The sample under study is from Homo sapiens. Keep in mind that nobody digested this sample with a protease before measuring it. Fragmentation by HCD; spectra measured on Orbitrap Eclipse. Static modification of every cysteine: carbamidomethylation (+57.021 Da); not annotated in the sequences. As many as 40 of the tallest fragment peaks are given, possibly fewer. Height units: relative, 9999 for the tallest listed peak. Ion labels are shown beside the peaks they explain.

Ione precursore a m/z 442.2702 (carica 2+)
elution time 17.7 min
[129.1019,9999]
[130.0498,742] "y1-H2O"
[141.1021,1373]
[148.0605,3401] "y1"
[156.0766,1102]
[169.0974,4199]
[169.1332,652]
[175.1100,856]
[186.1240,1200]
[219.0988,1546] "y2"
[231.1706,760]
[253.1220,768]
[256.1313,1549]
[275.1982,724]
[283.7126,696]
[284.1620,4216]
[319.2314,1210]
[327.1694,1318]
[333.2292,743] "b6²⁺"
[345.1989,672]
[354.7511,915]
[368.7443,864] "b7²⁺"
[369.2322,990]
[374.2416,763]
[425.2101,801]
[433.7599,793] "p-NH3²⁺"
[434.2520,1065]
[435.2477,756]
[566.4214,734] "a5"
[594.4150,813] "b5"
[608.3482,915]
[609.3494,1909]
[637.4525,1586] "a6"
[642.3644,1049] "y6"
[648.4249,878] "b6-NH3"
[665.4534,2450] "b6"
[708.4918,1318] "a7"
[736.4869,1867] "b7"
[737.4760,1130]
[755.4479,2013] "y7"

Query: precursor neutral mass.
Taking the proton mass 1.00728 off the m/z and then multiplying by 2 gives 882.526 Da.

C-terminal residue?
E = glutamate.

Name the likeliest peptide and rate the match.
{"KLRPVAAE": "99%"}

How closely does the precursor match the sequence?
m/z calculated: 442.2716. Resulting error: -3.2 ppm.

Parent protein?
Lactotransferrin (LTF, P02788), residues 92 to 99.

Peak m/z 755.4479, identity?
m/z 755.4479 is identified as y7, representing the last 7 residues (LRPVAAE), charge 1+.

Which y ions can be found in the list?
y1, y2, y6 and y7.